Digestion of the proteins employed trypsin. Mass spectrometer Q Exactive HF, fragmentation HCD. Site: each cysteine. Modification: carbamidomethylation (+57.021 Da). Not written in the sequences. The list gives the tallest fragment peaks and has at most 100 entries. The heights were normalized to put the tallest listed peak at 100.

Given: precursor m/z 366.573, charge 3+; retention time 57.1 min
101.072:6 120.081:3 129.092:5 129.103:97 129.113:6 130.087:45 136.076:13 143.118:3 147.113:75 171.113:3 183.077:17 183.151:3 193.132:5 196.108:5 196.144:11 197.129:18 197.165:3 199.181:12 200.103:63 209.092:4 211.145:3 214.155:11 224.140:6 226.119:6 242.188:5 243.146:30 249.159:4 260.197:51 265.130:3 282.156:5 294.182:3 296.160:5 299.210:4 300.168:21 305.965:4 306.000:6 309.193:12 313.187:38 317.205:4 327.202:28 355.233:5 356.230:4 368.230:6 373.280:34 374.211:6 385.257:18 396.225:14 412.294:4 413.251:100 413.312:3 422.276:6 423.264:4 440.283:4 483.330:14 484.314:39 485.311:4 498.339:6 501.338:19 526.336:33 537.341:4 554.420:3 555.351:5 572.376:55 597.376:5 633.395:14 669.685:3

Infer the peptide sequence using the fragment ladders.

For precursor m/z 366.573 and charge 3+: neutral mass 1096.697 Da.

With water plus a proton (19.018) as the starting point, the y ladder from the C-terminus reads:
y1 147.113: +128.095 = K
y2 260.197: +113.084 = L/I
y3 373.280: +113.083 = L/I
y4 501.338: +128.058 = Q
y5 572.376: +71.038 = A
How far from the last y ion to MH+? 525.33 = an unassigned stretch

b ions in order from the N-terminus, measured from a proton (1.007):
b2 243.146: +242.139 = a mass that would fit E + L/I, or K + N
b3 300.168: +57.022 = G
b4 413.251: +113.083 = L/I
b5 526.336: +113.085 = L/I
b6 597.376: +71.040 = A

Reading, N- to C-terminus: [gap 242.139]GLLAQLLK (unresolved stretches are given as masses). L stands for leucine or isoleucine, which have the same mass.

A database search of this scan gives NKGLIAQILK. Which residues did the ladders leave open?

Gap 242.139 -> NK (242.138)
Calculated mass 1096.697 Da; observed 1096.697 Da.

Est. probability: 99%
Peak annotations:
mz,ion
147.113,y1
260.197,y2
373.280,y3
501.338,y4
572.376,y5
243.146,b2
300.168,b3
413.251,b4
526.336,b5
597.376,b6
129.103,y1-H2O
130.087,y1-NH3
242.188,y2-H2O
483.330,y4-H2O
484.314,y4-NH3
555.351,y5-NH3
226.119,b2-NH3
282.156,b3-H2O
396.225,b4-NH3
385.257,a4
498.339,a5
143.118,internal GL-CO
171.113,internal GL
200.103,internal AQ
299.210,internal KGL
313.187,internal IAQ
355.233,internal QIL
412.294,internal KGLI
101.072,imm Q